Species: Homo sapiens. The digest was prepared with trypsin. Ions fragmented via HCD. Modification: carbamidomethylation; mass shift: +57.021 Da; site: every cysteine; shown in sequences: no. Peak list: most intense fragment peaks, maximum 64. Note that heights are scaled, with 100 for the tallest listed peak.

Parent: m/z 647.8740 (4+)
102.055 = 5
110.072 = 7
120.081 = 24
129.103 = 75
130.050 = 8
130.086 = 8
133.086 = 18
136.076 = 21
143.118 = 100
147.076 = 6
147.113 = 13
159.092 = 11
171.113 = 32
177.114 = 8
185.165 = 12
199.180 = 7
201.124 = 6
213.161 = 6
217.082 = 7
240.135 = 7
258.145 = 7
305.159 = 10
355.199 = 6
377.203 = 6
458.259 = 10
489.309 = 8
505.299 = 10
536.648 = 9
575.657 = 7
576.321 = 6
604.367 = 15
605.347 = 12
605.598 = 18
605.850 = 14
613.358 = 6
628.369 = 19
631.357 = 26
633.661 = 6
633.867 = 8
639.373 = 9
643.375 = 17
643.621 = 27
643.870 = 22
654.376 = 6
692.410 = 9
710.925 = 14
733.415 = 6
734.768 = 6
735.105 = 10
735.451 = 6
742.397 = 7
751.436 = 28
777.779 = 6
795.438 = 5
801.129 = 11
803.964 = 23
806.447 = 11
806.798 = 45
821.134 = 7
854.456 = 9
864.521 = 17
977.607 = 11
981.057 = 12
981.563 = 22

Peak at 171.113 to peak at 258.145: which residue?
The gap equals 87.032 and corresponds to serine (S), which has a residue mass of 87.032.

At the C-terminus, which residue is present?
Lysine (K)

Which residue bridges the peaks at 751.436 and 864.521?
The gap amounts to 113.085; the matching residue is leucine or isoleucine (L/I) at residue mass 113.084.

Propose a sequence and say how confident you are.
GLSEKLPEKWESVKLLFVKTEK
Estimated confidence: 99%
Runners-up: n/a

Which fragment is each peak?
102.06 (Imm-E); 120.08 (Imm-F); 129.10 (y1-H2O); 130.09 (y1-NH3); 143.12 (a2); 147.11 (y1); 159.09 (Imm-W); 171.11 (b2); 201.12 (LS internal); 217.08 (SE internal); 240.14 (b3-H2O); 258.15 (b3); 355.20 (PEK internal); 377.20 (y3); 458.26 (LSEK internal); 489.31 (y8^2); 505.30 (y4); 575.66 (b15^3); 604.37 (y5); 605.35 (y20^4); 605.60 (y20^4 isotope); 605.85 (y20^4 2nd isotope); 613.36 (b16^3); 628.37 (b6); 643.38 (precursor-H2O^4); 643.62 (precursor-NH3^4); 643.87 (precursor-NH3^4 isotope); 654.38 (y16^3); 710.93 (y12^2); 733.42 (y6-H2O); 734.77 (y18^3); 735.11 (y18^3 isotope); 742.40 (b13^2); 751.44 (y6); 777.78 (y19^3); 803.96 (y13^2); 806.45 (b14^2); 806.80 (y20^3); 854.46 (b8); 864.52 (y7); 977.61 (y8); 981.06 (y16^2); 981.56 (y16^2 isotope)